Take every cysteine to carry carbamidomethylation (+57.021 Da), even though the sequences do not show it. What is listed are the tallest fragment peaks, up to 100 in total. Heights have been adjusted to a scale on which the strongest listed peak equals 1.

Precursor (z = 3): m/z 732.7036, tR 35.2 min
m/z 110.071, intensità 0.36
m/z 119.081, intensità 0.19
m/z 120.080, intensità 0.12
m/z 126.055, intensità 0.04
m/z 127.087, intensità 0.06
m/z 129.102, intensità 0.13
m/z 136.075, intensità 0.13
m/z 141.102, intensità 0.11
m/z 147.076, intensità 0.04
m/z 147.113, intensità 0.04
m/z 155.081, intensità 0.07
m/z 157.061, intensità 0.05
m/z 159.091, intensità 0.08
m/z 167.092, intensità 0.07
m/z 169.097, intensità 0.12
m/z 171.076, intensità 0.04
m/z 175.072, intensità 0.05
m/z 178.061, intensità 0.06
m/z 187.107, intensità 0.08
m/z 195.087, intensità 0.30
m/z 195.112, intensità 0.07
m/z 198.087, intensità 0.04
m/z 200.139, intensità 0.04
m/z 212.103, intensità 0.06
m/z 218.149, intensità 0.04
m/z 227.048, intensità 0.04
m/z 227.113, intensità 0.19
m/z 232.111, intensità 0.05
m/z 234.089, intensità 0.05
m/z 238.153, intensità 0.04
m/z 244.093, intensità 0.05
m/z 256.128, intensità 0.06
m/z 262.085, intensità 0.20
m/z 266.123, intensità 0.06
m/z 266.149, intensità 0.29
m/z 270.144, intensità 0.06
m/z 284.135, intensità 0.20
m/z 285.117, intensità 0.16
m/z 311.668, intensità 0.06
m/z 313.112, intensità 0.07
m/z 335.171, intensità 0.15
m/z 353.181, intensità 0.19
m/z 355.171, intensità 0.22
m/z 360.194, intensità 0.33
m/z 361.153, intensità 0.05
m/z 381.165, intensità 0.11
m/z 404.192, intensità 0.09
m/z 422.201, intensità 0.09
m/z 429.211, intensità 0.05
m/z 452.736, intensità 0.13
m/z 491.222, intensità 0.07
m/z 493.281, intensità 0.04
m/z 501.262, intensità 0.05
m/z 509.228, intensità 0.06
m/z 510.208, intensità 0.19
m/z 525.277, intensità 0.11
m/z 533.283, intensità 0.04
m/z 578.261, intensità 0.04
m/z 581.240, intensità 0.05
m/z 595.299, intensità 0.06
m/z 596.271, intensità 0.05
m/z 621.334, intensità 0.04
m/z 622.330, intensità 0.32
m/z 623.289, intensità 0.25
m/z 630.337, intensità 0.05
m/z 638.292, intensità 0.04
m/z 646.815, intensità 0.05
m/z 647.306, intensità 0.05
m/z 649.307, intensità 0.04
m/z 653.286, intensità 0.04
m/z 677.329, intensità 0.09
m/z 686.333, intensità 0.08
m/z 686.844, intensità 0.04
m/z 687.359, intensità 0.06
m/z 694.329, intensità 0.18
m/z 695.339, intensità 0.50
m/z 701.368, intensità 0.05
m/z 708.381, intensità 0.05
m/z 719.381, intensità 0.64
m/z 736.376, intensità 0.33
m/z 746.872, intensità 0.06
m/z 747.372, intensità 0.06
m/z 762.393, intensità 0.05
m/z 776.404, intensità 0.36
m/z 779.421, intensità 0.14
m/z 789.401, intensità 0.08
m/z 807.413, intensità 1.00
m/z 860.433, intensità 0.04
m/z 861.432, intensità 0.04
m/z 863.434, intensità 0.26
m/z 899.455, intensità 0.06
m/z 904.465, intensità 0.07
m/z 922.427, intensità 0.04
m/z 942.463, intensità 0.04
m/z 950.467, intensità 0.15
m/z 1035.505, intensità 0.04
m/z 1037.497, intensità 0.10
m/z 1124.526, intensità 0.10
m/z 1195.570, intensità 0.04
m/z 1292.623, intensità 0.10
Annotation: y2 +HA at 227.11; y3 +G at 284.14; y4 +A at 355.17; y6 +GL at 525.28; y7 +P at 622.33; y7^2 at 311.67; y8 +P at 719.38; y8^2 at 360.19; y9 +G at 776.40; y10 +S at 863.43; y11 +S at 950.47; y12 +S at 1037.50; y13 +S at 1124.53; y14 +A at 1195.57; y15 +P at 1292.62; y15^2 at 646.82; y16^2 +P at 695.34; b2 +GH at 195.09; b3 +W at 381.17; b4 +E at 510.21; b5 +L at 623.29; b6 +L at 736.38; b7 +A at 807.41; b8 +P at 904.47; b8^2 at 452.74; b9^2 +P at 501.26; y3-H2O at 266.12; y16-H2O^2 at 686.33; y20-H2O^2 at 899.46; b7-H2O at 789.40; a2 at 167.09; a5 at 595.30; a6 at 708.38; a7 at 779.42; int GP-CO at 127.09; int AP-CO at 141.10; int SS-CO at 147.08; int GP at 155.08; int SS-H2O at 157.06; int AP at 169.10; int SS at 175.07; int PP at 195.11; int PAS at 256.13; int APP at 266.15; int PPAS at 353.18; int WEL at 429.21; int PGLAGH at 533.28; Imm-H at 110.07; Imm-W at 159.09
First choice: GHWELLAPPASSSSGPPGLAGHA
Reliability: fairly confident
Explained intensity: 71%; Organism: Homo sapiens

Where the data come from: The biological material was derived from Homo sapiens. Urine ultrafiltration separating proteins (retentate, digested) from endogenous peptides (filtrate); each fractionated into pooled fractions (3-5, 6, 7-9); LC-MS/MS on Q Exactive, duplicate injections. Recorded for this sample: material: urine; clinical group: healthy; extract: protein fraction (ultrafiltration retentate, digested); fraction: fraction 6; method: LC-MS/MS, Q Exactive. Ions fragmented via HCD.